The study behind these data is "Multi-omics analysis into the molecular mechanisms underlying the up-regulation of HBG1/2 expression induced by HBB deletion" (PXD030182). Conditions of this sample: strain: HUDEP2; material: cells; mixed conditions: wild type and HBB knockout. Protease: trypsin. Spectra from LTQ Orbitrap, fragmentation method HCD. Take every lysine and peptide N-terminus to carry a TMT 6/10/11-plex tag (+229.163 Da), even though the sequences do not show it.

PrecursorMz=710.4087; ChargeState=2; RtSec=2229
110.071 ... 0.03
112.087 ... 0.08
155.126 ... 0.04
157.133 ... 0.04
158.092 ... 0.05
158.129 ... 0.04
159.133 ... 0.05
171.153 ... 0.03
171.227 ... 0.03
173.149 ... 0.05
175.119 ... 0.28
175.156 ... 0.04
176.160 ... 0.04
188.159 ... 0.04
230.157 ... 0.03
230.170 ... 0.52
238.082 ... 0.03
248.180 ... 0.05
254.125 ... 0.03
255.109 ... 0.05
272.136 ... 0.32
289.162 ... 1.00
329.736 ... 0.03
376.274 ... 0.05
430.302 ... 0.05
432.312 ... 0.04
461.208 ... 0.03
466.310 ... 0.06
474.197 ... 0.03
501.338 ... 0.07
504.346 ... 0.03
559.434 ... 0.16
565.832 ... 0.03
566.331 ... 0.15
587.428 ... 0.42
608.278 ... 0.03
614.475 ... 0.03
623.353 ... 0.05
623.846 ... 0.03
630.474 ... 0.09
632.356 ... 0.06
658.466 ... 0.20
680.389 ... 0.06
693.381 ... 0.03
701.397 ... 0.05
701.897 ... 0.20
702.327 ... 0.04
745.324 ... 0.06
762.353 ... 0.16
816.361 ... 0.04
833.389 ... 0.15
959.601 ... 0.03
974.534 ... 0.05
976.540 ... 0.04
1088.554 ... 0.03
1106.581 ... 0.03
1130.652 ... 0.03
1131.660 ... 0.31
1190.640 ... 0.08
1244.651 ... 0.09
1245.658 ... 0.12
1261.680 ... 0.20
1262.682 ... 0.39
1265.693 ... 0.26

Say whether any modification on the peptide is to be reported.
No, none to report.

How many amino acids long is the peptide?
9 amino acid residues.

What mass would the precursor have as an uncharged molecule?
The value is 1418.803 Da, the product of (m/z − 1.00728) and 2.

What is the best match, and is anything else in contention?
KAPGFGDNR
Estimated probability: 0.99

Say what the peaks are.
112.087 is immonium R-17, 158.092 is y1-17, 175.119 is y1, 230.170 is cleaved tag, 272.136 is y2-17, 289.162 is y2, 461.208 is y4, 474.197 is int. PGFGD, 559.434 is a1, 566.331 is b7^2, 587.428 is b1, 608.278 is y5, 623.353 is b8^2, 630.474 is a2, 658.466 is b2, 701.397 is precursor-18^2, 701.897 is precursor-17^2, 745.324 is y7-17, 762.353 is y7, 816.361 is y8-17, 833.389 is y8, 959.601 is b5, 1131.660 is b7

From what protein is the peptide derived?
60 kDa heat shock protein, mitochondrial (HSPD1, P10809), residues 301 to 309.

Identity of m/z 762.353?
That's y7 at m/z 762.353, in other words the last 7 residues (PGFGDNR), charge 1+.